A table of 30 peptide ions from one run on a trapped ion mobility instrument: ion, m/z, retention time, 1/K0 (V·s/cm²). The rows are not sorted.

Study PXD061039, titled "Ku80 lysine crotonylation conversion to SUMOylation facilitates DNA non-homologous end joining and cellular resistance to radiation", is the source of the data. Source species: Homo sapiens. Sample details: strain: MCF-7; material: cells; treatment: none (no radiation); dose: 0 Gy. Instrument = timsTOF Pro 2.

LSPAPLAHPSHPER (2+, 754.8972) RT 7.1 min; 1/K0 = 1.090
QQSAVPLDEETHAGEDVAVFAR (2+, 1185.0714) RT 44.0 min; 1/K0 = 1.272
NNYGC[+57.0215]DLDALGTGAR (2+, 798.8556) RT 30.4 min; 1/K0 = 1.060
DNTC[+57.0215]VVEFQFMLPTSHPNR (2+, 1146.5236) RT 64.2 min; 1/K0 = 1.285
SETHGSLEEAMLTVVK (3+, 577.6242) RT 46.6 min; 1/K0 = 0.865
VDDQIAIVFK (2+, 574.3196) RT 47.2 min; 1/K0 = 0.904
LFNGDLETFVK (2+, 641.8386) RT 54.2 min; 1/K0 = 0.955
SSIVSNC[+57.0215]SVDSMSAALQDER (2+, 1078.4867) RT 44.6 min; 1/K0 = 1.203
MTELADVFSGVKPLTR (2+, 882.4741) RT 57.9 min; 1/K0 = 1.164
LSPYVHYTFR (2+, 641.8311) RT 26.4 min; 1/K0 = 0.966
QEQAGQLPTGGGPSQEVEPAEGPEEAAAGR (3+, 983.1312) RT 32.5 min; 1/K0 = 1.002
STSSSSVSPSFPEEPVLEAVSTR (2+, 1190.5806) RT 61.7 min; 1/K0 = 1.275
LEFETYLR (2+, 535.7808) RT 44.2 min; 1/K0 = 0.888
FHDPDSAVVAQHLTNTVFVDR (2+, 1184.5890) RT 45.7 min; 1/K0 = 1.278
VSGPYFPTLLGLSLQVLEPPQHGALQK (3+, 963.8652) RT 85.4 min; 1/K0 = 1.047
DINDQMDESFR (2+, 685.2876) RT 29.3 min; 1/K0 = 0.956
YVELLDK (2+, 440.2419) RT 22.9 min; 1/K0 = 0.786
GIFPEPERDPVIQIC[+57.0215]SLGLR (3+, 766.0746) RT 70.5 min; 1/K0 = 0.927
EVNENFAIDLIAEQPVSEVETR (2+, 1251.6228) RT 75.3 min; 1/K0 = 1.328
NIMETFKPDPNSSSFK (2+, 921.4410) RT 36.2 min; 1/K0 = 1.130
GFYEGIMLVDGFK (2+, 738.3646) RT 72.7 min; 1/K0 = 1.017
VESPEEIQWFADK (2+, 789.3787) RT 50.6 min; 1/K0 = 1.033
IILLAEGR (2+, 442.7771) RT 29.5 min; 1/K0 = 0.815
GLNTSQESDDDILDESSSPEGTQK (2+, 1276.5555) RT 31.1 min; 1/K0 = 1.289
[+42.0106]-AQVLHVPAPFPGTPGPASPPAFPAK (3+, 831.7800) RT 73.9 min; 1/K0 = 0.961
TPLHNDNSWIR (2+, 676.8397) RT 16.6 min; 1/K0 = 0.983
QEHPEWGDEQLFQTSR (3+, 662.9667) RT 35.5 min; 1/K0 = 0.861
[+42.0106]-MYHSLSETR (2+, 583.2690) RT 18.9 min; 1/K0 = 0.929
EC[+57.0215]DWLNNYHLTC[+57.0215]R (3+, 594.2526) RT 38.5 min; 1/K0 = 0.882
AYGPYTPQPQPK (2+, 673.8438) RT 14.1 min; 1/K0 = 0.961